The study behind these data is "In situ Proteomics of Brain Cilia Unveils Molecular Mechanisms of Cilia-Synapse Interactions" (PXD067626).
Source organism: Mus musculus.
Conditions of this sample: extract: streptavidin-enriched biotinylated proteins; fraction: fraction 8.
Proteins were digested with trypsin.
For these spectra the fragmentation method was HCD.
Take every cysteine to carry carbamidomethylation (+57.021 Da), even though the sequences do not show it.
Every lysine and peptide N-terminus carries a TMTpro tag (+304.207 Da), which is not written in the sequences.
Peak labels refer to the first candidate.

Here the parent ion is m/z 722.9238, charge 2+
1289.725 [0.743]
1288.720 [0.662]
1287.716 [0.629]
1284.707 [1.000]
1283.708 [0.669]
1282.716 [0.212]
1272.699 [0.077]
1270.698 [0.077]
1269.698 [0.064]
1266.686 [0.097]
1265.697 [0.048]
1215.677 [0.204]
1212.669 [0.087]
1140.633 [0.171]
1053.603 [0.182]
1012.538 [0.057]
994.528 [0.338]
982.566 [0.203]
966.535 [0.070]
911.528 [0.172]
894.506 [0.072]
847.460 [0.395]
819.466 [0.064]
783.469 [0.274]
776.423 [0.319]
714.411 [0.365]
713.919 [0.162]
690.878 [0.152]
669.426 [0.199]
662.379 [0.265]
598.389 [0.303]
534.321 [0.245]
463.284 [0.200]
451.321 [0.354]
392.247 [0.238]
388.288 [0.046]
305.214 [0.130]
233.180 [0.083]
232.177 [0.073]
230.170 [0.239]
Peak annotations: whole tag at 305.214, b1 at 392.247, y1 at 451.321, b2 at 463.284, b3 at 534.321, y2 at 598.389, b4 at 662.379, y3 at 669.426, precursor-H2O^2 at 713.919, precursor-NH3^2 at 714.411, b5 at 776.423, y4 at 783.469, a6 at 819.466, b6 at 847.460, y5-NH3 at 894.506, y5 at 911.528, a7 at 966.535, y6 at 982.566, b7 at 994.528, y7 at 1053.603
Shortlist:
  SAAQNAFK (99%)
Modified residues: only the fixed ones | Theoretical neutral mass: 1443.8331 Da | Mass error: -0.0 ppm | Intensity explained: 46% | Bonds covered: 7 of 7 | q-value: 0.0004 | Protein: Secretory carrier-associated membrane protein 1 (Scamp1, Q8K021) | Position in protein: 327-334 | Organism: Mus musculus | Order not shown by the fragments: none